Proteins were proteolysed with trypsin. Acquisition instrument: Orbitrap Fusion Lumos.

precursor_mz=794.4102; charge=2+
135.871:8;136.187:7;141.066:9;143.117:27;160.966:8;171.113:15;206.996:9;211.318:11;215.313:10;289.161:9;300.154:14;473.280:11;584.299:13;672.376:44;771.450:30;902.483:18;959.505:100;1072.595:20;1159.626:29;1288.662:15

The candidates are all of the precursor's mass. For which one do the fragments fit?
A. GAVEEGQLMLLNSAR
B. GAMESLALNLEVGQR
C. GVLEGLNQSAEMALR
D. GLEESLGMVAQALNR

Selected: D, GLEESLGMVAQALNR. Matched b and y ions per candidate: 0 for A, 0 for B, 0 for C and 11 for D.

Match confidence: 0.99
Labelled peaks:
143.117: a(2)
171.113: b(2)
289.161: y(2)
300.154: b(3)
473.280: y(4)
672.376: y(6)
771.450: y(7)
902.483: y(8)
959.505: y(9)
1072.595: y(10)
1159.626: y(11)
1288.662: y(12)